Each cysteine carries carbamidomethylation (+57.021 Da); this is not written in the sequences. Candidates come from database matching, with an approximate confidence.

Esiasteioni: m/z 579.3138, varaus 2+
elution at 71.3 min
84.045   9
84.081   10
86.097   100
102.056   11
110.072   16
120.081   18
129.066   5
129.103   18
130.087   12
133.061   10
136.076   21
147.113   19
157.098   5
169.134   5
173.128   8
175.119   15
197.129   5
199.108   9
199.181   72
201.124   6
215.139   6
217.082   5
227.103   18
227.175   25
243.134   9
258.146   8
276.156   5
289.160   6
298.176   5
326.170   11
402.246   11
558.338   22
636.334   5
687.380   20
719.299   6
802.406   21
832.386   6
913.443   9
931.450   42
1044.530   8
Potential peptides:
* LLEDEGVINR - 0.99
Modifications: none | Calculated mass: 1156.6088 Da | Mass error: +3.7 ppm | Bond coverage: 8 of 9 | Protein: Dihydroorotate dehydrogenase (quinone), mitochondrial (dhod-1, O01815) | Protein positions: 149-158 | Taxon: Caenorhabditis elegans | Residues whose order the peaks leave open: G6-V7
Fragment annotation:
84.045   9 "Imm-E-H2O"
84.081   10 "none"
86.097   100 "Imm-L/I"
102.056   11 "Imm-E"
110.072   16 "none"
120.081   18 "none"
129.066   5 "none"
129.103   18 "int(GV-CO)"
130.087   12 "none"
133.061   10 "none"
136.076   21 "none"
147.113   19 "none"
157.098   5 "int(GV)"
169.134   5 "none"
173.128   8 "none"
175.119   15 "y1"
197.129   5 "none"
199.108   9 "none"
199.181   72 "a2"
201.124   6 "none"
215.139   6 "int(LE-CO)"
217.082   5 "none"
227.103   18 "none"
227.175   25 "b2"
243.134   9 "int(LE)"
258.146   8 "none"
276.156   5 "none"
289.160   6 "y2"
298.176   5 "none"
326.170   11 "none"
402.246   11 "y3"
558.338   22 "y5"
636.334   5 "none"
687.380   20 "y6"
719.299   6 "none"
802.406   21 "y7"
832.386   6 "none"
913.443   9 "y8-H2O"
931.450   42 "y8"
1044.530   8 "y9"

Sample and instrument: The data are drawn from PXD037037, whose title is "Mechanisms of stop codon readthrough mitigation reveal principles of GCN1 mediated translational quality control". Organisms in this study: Caenorhabditis elegans and Homo sapiens. The sample was digested using trypsin. The fragmentation method was HCD, and the measurements were made on Q Exactive HF.